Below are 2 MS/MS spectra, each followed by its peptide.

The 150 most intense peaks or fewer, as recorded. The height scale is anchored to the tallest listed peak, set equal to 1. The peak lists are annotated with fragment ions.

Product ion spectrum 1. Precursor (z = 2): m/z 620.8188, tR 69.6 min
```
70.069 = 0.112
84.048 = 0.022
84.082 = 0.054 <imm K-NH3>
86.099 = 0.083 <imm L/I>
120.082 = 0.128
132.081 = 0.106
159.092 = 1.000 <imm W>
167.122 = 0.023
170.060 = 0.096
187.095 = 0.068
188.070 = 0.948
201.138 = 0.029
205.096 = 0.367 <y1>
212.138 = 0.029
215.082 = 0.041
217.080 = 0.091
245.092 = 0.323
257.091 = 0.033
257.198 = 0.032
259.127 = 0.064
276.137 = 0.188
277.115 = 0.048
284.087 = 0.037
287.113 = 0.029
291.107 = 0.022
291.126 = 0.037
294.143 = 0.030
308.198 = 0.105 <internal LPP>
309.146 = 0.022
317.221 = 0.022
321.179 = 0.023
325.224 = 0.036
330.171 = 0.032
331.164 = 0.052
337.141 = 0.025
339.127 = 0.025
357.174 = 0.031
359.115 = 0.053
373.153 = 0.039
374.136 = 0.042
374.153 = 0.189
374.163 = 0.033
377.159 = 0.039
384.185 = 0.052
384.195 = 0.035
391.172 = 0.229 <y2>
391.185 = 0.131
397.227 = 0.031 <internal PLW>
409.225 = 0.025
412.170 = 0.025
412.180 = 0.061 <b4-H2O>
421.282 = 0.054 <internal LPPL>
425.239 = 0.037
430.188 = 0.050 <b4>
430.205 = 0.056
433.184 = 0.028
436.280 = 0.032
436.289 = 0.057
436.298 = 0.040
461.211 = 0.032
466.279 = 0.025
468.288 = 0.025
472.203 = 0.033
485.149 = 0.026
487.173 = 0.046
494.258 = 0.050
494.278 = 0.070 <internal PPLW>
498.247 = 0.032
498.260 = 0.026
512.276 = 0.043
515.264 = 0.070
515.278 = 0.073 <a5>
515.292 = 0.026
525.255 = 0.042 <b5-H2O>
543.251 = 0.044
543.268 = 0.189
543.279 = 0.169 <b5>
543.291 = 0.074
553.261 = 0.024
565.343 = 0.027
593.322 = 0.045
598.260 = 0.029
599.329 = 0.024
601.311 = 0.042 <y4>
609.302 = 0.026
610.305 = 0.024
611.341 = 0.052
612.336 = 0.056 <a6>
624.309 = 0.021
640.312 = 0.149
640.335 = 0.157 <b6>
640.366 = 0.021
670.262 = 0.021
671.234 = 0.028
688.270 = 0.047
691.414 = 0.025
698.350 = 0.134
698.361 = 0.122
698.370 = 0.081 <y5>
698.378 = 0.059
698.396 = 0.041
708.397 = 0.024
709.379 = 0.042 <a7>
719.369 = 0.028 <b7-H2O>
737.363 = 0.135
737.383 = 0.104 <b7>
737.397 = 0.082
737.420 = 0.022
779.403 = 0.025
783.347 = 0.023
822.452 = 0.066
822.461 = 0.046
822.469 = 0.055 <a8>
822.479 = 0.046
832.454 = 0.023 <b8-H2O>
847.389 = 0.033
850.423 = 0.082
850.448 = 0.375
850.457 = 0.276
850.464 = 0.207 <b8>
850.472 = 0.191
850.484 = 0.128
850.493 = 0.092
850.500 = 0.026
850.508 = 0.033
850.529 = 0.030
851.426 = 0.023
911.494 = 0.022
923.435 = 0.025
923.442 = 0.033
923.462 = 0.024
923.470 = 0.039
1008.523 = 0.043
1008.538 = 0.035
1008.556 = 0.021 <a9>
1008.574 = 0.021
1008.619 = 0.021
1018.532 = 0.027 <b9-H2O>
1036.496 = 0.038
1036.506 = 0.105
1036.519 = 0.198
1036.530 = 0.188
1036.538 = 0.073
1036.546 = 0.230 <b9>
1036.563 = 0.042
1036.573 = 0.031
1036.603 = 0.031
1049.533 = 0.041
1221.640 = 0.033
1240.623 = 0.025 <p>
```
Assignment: KEGDLPPLWW (99%)
Elemental formula: C61H85N13O15; Error: -4.6 ppm; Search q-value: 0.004; Taxon: Homo sapiens

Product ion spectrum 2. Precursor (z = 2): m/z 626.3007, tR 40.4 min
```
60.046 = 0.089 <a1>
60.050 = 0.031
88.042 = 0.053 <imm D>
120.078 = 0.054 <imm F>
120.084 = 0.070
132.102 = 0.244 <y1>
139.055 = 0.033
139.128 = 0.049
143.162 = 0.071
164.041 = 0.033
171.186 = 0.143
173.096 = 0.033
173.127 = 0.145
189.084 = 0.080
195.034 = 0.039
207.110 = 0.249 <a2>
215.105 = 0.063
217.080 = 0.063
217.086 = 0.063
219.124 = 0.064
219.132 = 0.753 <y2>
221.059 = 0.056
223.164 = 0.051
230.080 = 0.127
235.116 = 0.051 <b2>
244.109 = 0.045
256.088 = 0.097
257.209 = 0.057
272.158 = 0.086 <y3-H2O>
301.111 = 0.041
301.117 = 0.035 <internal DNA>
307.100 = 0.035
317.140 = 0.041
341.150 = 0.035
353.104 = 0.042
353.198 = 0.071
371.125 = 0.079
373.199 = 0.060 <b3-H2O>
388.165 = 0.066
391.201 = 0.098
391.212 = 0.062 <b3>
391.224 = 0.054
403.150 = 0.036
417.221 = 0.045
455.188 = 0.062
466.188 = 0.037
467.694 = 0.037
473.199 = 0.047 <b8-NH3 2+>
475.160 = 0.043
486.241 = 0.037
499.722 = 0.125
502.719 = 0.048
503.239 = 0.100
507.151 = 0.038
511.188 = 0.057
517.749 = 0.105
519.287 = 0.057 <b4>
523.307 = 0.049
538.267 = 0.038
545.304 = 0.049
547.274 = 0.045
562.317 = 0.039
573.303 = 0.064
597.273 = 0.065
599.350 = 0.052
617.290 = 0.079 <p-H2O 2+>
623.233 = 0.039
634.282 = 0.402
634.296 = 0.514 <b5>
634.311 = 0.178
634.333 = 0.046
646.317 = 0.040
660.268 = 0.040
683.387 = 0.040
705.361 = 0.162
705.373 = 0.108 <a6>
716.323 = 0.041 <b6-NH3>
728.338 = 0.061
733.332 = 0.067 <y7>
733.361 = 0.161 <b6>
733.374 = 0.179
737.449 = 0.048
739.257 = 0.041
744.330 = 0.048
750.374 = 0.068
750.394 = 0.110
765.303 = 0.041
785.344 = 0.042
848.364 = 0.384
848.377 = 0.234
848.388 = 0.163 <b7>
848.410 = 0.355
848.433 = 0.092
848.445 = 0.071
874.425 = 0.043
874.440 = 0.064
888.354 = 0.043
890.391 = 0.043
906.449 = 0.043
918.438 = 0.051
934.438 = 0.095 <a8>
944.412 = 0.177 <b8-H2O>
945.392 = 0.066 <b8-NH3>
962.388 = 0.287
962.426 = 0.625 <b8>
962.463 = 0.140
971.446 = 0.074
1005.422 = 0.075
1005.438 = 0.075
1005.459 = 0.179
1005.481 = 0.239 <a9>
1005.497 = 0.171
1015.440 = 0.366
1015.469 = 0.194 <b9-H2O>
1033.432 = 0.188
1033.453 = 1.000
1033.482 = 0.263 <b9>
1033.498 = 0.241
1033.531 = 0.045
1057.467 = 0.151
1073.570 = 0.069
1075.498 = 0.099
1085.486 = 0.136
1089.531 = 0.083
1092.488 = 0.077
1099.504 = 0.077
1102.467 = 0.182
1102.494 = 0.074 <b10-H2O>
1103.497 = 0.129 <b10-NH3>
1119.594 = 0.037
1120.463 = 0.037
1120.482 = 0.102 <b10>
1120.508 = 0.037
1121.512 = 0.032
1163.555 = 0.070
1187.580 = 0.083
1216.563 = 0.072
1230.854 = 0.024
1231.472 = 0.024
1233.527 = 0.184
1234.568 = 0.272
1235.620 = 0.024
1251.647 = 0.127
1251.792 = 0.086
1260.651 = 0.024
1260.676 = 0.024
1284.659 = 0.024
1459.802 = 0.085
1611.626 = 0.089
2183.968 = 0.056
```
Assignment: SFRQDVDNASL (99%)
Elemental formula: C52H82N16O20; Error: -1.8 ppm; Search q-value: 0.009; Taxon: Homo sapiens

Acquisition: The specimen is from Homo sapiens. The study asks whether the peptide-editing chaperone tapasin focuses the MHC class I peptide repertoire toward high-affinity ligands. MHC class I peptides were eluted from 721.220 cells engineered to express tapasin and one of three closely related allomorphs: HLA-B*44:02 (tapasin dependent), HLA-B*44:05 (tapasin independent) or HLA-B*44:05 W147A (tapasin dependent). The peptides of each line were fractionated into pools and analysed by mass spectrometry. Sample details: strain: LCL 721.220; material: B-lymphoblast cell line; genotype: HLA-B*44:05 W147A mutant with tapasin; extract: MHC class I immunoaffinity purified peptides, acid eluted; fraction: 3. No digest: the peptides were measured without adding a protease. MS/MS acquired on TripleTOF 5600.